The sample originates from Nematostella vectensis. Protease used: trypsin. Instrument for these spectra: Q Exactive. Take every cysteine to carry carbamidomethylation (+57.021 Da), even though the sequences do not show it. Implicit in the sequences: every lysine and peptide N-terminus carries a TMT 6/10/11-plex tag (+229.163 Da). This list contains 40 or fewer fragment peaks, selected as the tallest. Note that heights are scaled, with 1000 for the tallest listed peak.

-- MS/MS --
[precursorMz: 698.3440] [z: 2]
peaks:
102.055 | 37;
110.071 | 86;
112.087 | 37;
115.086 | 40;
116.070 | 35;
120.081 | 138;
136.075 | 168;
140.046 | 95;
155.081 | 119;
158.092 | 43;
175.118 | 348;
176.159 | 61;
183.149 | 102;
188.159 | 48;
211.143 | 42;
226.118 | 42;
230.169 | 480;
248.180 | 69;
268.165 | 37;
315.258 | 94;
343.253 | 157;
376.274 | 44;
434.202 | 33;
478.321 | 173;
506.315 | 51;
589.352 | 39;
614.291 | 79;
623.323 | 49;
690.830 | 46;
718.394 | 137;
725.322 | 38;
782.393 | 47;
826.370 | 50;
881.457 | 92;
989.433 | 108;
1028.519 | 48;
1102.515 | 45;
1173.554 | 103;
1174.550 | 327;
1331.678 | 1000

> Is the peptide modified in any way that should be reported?
Yes - oxidation on M3.

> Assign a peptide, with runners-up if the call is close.
LYM(ox)EYFER, 98%

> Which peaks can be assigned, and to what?
230.169 is cleaved tag, 175.118 is y_1, 478.321 is a_2, 136.075 is Y immonium, 343.253 is b_1, 120.081 is F immonium, 718.394 is b_4-CH4SO, 989.433 is y_7-CH4SO, 315.258 is a_1, 881.457 is b_5-CH4SO, 614.291 is y_4, 506.315 is b_2, 826.370 is y_6-CH4SO, 1028.519 is b_6-CH4SO, 782.393 is b_4, 158.092 is y_1-NH3, 589.352 is b_3-CH4SO, 725.322 is y_5-H2O, 102.055 is E immonium, 112.087 is R-NH3 immonium, 434.202 is y_3-NH3

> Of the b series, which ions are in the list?
b1, b2 and b4.